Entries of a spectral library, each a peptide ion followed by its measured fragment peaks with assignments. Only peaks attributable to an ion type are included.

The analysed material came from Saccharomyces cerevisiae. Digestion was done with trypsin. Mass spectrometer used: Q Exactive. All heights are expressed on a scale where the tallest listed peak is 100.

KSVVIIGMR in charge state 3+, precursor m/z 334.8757
72.081,25 = immonium V | 84.081,25 = immonium K-NH3 | 86.097,100 = immonium L/I
101.107,2 = a1 | 158.092,4 = y1-NH3 | 175.118,16 = y1
189.069,2 = int GM | 286.175,3 = int SVV | 306.156,3 = y2
315.202,5 = b3 | 346.153,4 = y3-NH3 | 363.180,33 = y3
386.275,4 = a4 | 396.257,2 = b4-H2O | 414.269,14 = b4
476.263,20 = y4 | 499.359,3 = a5 | 527.353,8 = b5
Confidence: confident, 99%

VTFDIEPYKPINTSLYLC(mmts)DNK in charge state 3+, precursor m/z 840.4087
173.128,53 = a2 | 183.113,15 = b2-H2O | 201.123,66 = b2
221.128,19 = int TF-CO | 229.118,11 = int DI | 233.128,32 = int PY-CO
235.108,14 = int FD-CO | 243.133,9 = int IE | 249.123,10 = int TF
261.123,34 = int PY | 261.155,41 = y2 | 263.103,19 = int FD
292.165,34 = int YK | 325.187,9 = int PIN | 330.182,27 = b3-H2O
364.150,45 = int TFD | 376.184,22 = y3 | 389.218,50 = int PYK
463.218,38 = b4 | 477.233,15 = int TFDI | 505.228,10 = int FDIE
525.179,30 = y4 | 638.263,32 = y5 | 777.884,11 = y13++
801.325,38 = y6 | 907.944,25 = y15++ | 914.411,14 = y7
963.461,13 = y16-H2O++ | 1001.443,18 = y8 | 1086.515,9 = y18++
1102.488,13 = y9 | 1160.061,8 = y19++ | 1216.533,18 = y10
1409.648,14 = y12-NH3 | 1426.670,100 = y12 | 1554.754,10 = y13
Confidence: confident, 99%

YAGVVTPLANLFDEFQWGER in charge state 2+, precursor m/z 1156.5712
175.119,3 = y1 | 201.122,5 = int VT | 228.133,5 = int NL
235.106,13 = b2 | 282.179,4 = int PLA | 292.127,30 = b3
327.201,4 = int AGVV | 357.212,3 = int GVVT | 361.182,5 = y3
363.202,34 = a4 | 391.195,22 = b4 | 490.267,5 = b5
547.260,6 = y4 | 951.430,21 = y7 | 1066.462,11 = y8
1213.534,24 = y9 | 1326.623,5 = y10 | 1440.654,19 = y11
1511.686,20 = y12 | 1721.829,100 = y14 | 1822.874,42 = y15
1921.921,19 = y16
Confidence: confident, 99%

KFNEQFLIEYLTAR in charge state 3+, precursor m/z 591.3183
136.076,43 = immonium Y | 158.091,7 = y1-NH3 | 175.118,23 = y1
215.139,13 = int LT | 233.165,4 = int FL-CO | 243.133,11 = int IE
246.155,13 = y2 | 261.158,4 = int FL | 330.175,6 = y3-NH3
347.203,43 = y3 | 372.153,7 = int NEQ | 460.286,46 = y4
605.336,3 = y5-H2O | 623.349,89 = y5 | 630.284,10 = b5-NH3
647.313,31 = b5 | 734.379,17 = y6-H2O | 752.391,100 = y6
766.381,4 = a6 | 776.370,4 = b6-H2O | 777.356,13 = b6-NH3
794.381,54 = b6 | 865.476,56 = y7 | 879.470,4 = a7
890.438,11 = b7-NH3 | 907.464,43 = b7 | 978.559,8 = y8
1020.547,7 = b8 | 1149.595,8 = b9
Confidence: confident, 99%